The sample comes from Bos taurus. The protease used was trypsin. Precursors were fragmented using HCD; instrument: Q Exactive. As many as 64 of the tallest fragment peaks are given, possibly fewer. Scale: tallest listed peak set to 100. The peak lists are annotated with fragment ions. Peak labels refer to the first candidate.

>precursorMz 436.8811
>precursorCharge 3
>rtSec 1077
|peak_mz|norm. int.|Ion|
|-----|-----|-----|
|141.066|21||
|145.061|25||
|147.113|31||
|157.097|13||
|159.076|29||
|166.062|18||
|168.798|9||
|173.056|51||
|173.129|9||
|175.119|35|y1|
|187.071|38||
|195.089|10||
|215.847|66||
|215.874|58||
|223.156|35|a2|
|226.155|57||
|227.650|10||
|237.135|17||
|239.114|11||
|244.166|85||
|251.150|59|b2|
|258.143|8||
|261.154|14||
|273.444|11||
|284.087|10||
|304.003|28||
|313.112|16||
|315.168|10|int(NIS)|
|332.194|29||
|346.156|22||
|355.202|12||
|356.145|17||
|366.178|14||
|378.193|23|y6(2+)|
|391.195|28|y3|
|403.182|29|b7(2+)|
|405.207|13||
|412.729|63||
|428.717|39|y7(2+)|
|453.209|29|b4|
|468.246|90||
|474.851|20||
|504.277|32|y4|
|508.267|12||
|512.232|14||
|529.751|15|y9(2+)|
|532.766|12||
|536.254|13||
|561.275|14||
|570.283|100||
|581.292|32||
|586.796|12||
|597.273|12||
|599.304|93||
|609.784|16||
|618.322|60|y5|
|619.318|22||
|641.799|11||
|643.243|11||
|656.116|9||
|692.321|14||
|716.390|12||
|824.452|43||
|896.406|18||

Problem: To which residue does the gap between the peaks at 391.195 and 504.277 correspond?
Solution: They sit 113.082 apart, and that matches leucine or isoleucine (L/I) (residue mass 113.084).

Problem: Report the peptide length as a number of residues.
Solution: It has 11 residues.

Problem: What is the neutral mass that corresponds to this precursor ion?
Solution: The calculation (m/z − 1.00728) × 3 returns 1307.621 Da.

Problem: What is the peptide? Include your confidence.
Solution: HLSDTHNISER
Conf.: 0.99

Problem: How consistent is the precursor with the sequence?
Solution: -0.3 ppm, based on a calculated m/z of 436.8812.